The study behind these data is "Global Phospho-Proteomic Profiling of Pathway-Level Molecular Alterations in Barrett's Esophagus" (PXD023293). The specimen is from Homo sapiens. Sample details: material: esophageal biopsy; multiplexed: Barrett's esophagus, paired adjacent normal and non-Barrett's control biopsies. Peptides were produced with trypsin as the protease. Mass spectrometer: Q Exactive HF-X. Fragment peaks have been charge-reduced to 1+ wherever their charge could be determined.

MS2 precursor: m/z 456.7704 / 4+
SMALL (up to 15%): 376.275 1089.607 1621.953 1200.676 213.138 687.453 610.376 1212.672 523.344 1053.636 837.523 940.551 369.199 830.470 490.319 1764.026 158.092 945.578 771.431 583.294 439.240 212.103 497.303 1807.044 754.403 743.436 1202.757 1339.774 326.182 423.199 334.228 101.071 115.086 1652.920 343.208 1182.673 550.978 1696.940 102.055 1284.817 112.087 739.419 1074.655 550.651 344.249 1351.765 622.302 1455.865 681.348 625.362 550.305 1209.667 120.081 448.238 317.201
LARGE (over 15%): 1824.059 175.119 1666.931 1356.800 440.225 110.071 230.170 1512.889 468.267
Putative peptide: [+229.1629]-RQQELK[+229.1629]DVGHR, 0.99
PTMs: a TMT 6/10/11-plex tag on the N-terminus and a TMT 6/10/11-plex tag on K6
Calculated monoisotopic mass: 1823.0532 Da
Precursor error: -0.4 ppm
Explained intensity: 56%
Bond coverage: 8 of 10
From protein: Catenin alpha-1 (CTNNA1, P35221)
Organism: Homo sapiens
Neutral mass: 1823.052 Da
Residues whose order the peaks leave open: R1-Q3
Ion assignments: 175.119 [y_1]; 369.199 [y_3]; 468.267 [y_4]; 583.294 [y_5]; 940.551 [y_6]; 1053.636 [y_7]; 1182.673 [y_8]; 771.431 [b_4]; 1356.800 [b_7]; 1455.865 [b_8]; 1512.889 [b_9]; 550.651 [b_10(3+)]; 158.092 [y_1-NH3]; 497.303 [b_2-NH3]; 625.362 [b_3-NH3]; 754.403 [b_4-NH3]; 1339.774 [b_7-NH3]; 743.436 [a_4]; 1824.059 [precursor]; 101.071 [immonium Q]; 102.055 [immonium E]; 110.071 [immonium H]; 112.087 [immonium R-NH3]; 230.170 [intact tag]